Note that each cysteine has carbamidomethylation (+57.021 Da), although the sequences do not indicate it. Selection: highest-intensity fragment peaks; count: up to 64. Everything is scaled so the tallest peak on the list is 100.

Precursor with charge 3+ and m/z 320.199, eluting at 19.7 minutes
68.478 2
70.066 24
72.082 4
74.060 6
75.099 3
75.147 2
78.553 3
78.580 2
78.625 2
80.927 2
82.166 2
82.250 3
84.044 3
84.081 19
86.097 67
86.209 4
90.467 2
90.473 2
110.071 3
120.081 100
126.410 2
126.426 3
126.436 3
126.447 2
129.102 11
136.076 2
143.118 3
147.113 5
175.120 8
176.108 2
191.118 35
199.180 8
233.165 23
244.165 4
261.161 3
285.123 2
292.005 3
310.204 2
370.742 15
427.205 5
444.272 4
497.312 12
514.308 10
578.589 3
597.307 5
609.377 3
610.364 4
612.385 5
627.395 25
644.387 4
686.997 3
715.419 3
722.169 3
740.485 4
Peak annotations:
147.113 y1
74.060 y1++
244.165 y2
514.308 y4
627.395 y5
740.485 y6
370.742 y6++
444.272 y7++
715.419 b6
129.102 y1-H2O
610.364 y5-NH3
191.118 a2
233.165 internal-FL-CO
261.161 internal-FL
70.066 imm(P)
84.081 imm(K-NH3)
86.097 imm(L/I)
120.081 imm(F)
Peptide candidates:
#1 AFLIRNPK | confident
Mods: none | Elemental formula: C45H75N13O10 | Monoisotopic mass: 957.5760 Da | Share of listed intensity explained: 75% | Species: Sordaria macrospora | Precursor neutral mass: 957.575 Da | Stretches of unproven order: R5-N6

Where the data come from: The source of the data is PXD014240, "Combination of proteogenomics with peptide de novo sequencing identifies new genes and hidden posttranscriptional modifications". The sample comes from Sordaria macrospora. Conditions of this sample: strain: R19027 (wild type); genotype: wild type; genome: PRJNA391581; material: mycelium; time: 7 days; medium: BMM liquid medium; method: trypsin digestion, pH 8. Digest: trypsin.